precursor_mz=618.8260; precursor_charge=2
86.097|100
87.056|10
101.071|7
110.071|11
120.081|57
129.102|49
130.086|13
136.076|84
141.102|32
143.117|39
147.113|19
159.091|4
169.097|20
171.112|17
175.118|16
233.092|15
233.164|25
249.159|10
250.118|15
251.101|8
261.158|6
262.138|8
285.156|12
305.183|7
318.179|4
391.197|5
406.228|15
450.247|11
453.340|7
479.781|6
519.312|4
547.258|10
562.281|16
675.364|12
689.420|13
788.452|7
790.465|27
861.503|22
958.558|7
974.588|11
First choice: YDPATGLLTGTK, probability 0.99
Precursor mass error: -1.9 ppm; Intensity explained: 63%; Bond coverage: 8 of 11; Measured neutral mass: 1235.637 Da; Order not shown by the fragments: Y1-D2, G6-L7, G10-T11
Annotation: {"147.11": "y1+", "305.18": "y3+", "406.23": "y4+", "519.31": "y5+", "689.42": "y7+", "790.47": "y8+", "861.50": "y9+", "958.56": "y10+", "479.78": "y10++", "129.10": "y1-H2O+", "130.09": "y1-NH3+", "251.10": "a2+", "141.10": "internal PA-CO", "143.12": "internal GL-CO", "169.10": "internal PA", "171.11": "internal GL", "86.10": "L/I immonium", "136.08": "Y immonium"}

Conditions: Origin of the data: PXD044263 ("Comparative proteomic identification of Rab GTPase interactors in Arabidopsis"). The biological material was derived from Arabidopsis thaliana. Conditions of this sample: strain: Col-0; material: roots; treatment: naphthyl acetic acid; dose: 5 µM; time: 3 days after treatment (17 days growth); medium: 0.3x Murashige and Skoog, 1% sucrose, liquid; extract: anti-GFP co-immunoprecipitation of crosslinked microsomes. For digestion, trypsin was used. MS/MS acquired on Q Exactive.